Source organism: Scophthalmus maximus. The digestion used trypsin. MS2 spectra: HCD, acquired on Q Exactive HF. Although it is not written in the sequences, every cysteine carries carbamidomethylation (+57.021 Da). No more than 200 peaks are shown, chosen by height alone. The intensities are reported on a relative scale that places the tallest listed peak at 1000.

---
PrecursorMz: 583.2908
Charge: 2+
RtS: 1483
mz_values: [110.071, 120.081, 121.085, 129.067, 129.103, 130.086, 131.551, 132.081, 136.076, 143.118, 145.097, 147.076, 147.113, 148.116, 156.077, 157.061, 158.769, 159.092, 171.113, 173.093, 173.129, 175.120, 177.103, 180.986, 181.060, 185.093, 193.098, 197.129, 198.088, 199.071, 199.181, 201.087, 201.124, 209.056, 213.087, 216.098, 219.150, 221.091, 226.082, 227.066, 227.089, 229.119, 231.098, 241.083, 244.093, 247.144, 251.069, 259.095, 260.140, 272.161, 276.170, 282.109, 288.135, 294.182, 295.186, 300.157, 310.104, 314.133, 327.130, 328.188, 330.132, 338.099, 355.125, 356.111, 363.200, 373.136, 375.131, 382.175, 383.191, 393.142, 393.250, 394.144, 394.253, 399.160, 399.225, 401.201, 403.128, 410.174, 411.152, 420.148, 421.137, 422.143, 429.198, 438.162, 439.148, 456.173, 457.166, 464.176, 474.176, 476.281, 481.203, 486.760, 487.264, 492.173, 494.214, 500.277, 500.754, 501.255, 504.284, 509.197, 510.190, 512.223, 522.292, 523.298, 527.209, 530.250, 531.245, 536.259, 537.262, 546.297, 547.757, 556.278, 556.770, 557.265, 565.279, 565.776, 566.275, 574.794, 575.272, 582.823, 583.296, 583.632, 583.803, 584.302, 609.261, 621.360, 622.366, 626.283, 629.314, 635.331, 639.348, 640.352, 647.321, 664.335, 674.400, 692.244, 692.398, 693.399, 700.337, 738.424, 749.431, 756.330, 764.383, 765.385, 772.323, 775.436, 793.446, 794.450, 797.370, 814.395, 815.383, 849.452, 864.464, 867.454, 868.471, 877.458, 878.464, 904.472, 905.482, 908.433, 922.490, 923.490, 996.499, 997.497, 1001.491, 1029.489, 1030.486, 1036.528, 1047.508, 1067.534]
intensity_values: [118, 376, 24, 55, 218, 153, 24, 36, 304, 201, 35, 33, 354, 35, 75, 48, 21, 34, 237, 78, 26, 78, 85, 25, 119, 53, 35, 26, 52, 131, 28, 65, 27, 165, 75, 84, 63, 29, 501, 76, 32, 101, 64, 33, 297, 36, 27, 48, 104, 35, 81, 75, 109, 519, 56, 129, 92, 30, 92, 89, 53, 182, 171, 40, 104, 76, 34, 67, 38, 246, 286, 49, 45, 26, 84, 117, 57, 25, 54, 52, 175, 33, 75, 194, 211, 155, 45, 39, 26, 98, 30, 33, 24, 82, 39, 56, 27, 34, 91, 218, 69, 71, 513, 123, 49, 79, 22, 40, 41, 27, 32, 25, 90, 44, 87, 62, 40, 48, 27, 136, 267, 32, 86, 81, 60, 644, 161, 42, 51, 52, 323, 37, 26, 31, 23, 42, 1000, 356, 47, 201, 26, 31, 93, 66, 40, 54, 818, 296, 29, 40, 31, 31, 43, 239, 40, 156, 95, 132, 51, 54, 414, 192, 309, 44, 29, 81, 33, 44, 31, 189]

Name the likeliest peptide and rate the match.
{"ENETAVEVFK": 0.99}

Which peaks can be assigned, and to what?
y6 692.398
y7 793.446
y5 621.360
y2 294.182
y4 522.292
b2-H2O 226.082
y8 922.490
F immonium 120.081
y6 iso1 693.399
y1 147.113
b2 244.093
y7 iso1 794.450
y3 393.250
y1-H2O 129.103
y8 iso1 923.490
b3-H2O 355.125
y5 iso1 622.366
b4-H2O 456.173
y1-NH3 130.086
y8-H2O 904.472
y4 iso1 523.298
internal ETAV 401.201
internal VE 229.119
y4-H2O 504.284
internal VEV 328.188
internal AVEV 399.225
a2 216.098
y2-H2O 276.170
internal TA 173.093
b3 373.136
b2-NH3 227.066
internal ET-H2O 213.087
internal ET 231.098
internal VF-CO 219.150
y2 iso1 295.186
y7-H2O 775.436
y8-H2O iso1 905.482
b5-H2O 527.209
y3 iso1 394.253
y9 1036.528
b6-H2O 626.283
b3-NH3 356.111
internal VF 247.144
internal TAV 272.161
internal TA-CO 145.097
y1 iso1 148.116
internal VE-CO 201.124
F immonium iso1 121.085
Apparently also in the isolation window: VAEEVYLSTR (2+), giving b2 171.113, y1 175.120, b3 300.157, y3 363.200, b4 429.198, y4 476.281, y5 639.348, y7 867.454, y8 996.499, y9 1067.534